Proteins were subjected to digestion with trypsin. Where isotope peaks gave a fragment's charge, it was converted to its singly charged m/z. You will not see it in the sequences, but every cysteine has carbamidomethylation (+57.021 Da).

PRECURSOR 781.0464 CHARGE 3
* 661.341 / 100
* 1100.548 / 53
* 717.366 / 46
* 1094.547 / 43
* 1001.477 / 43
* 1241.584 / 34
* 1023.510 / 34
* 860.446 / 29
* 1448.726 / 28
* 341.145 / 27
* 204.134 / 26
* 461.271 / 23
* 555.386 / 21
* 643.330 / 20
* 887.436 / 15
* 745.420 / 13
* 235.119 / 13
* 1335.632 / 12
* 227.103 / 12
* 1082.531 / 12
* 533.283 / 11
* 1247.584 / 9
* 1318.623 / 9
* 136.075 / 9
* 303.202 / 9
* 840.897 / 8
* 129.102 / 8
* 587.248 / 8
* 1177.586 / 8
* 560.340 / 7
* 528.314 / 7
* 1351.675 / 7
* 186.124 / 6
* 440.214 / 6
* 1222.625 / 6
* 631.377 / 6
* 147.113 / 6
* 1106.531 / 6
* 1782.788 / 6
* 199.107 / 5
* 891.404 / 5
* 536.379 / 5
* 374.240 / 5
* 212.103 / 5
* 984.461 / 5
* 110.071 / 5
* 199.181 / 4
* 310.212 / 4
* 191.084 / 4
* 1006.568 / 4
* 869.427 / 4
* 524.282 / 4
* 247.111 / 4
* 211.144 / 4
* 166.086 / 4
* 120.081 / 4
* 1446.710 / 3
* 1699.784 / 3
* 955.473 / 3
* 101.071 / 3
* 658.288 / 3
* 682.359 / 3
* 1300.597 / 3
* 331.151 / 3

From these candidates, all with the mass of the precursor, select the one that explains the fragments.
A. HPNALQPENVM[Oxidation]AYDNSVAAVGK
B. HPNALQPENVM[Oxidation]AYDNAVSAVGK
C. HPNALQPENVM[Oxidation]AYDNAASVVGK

(B)

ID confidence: 99%
Marked peaks:
661.34	b6+
1100.55	b10+
1094.55	y11+
1001.48	b9+
1241.58	y12+
1023.51	y10+
860.45	y9+
341.15	int PEN
204.13	y2+
461.27	y5+
643.33	b6-H2O+
887.44	b8+
745.42	y8+
235.12	b2+
227.10	int PE
1082.53	b10-H2O+
533.28	b5+
1247.58	b11+
1318.62	b12+
136.08	immonium Y
303.20	y3+
840.90	y16++
129.10	y1-H2O+
587.25	int PENVM[Oxidation]
1177.59	y12-CH4SO+
560.34	y6+
186.12	y2-H2O+
440.21	int PENV
631.38	y7+
147.11	y1+
199.11	int PE-CO
891.40	b16++
374.24	y4+
212.10	int PN
110.07	immonium H
869.43	b8-H2O+
524.28	int PNALQ
247.11	int VM[Oxidation]
101.07	immonium Q
658.29	int PENVM[Oxidation]A
331.15	b3-H2O+